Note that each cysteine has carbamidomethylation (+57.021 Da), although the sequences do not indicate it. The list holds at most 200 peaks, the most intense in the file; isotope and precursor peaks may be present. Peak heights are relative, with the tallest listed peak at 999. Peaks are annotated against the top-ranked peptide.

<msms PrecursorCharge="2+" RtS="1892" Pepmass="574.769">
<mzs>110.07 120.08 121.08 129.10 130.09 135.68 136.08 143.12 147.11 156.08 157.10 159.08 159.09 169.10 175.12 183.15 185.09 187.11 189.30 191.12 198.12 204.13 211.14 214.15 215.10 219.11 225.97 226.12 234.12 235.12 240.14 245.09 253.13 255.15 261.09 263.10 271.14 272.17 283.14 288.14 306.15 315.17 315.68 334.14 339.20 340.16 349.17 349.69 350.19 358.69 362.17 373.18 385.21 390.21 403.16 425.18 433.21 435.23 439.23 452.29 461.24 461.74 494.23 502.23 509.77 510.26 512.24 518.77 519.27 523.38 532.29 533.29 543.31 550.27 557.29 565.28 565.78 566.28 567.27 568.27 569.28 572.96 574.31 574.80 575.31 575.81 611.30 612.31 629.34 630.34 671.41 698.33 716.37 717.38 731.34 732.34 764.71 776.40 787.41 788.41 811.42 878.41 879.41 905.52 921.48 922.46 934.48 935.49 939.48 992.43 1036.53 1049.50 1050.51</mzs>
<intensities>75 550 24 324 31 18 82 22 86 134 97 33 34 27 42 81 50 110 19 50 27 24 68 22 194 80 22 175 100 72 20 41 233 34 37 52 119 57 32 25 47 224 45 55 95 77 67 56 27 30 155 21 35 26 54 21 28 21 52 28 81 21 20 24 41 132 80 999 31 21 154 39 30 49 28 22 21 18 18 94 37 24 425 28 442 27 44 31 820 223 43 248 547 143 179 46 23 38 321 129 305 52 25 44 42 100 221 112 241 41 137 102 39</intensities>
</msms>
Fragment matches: 156.08 y1, 253.13 y2, 340.16 y3, 439.23 y4, 568.27 y5, 731.34 y6, 878.41 y7, 157.10 b2, 271.14 b3, 235.12 y2-H2O, 550.27 y5-H2O, 129.10 a2, 425.18 internal NFY, 110.07 Imm-H, 120.08 Imm-F, 136.08 Imm-Y, 121.08 Imm-F 13C, 569.28 y5 13C, 732.34 y6 13C, 879.41 y7 13C
First choice: GVNFYEVSPH [0.90]
PTMs: none; Molecular formula: C53H73N13O16; Theoretical neutral mass: 1147.5298 Da; Precursor neutral mass: 1147.523 Da; Termini: one end was not made by the enzyme; Order taken from the database: G1-V2

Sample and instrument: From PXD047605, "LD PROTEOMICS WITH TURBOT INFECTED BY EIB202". Organism(s): Scophthalmus maximus. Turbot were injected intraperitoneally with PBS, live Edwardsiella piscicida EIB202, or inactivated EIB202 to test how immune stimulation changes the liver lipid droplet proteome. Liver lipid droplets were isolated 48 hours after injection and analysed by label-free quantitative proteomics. The proteins had been digested by trypsin. Fragmentation by HCD; spectra measured on Q Exactive HF.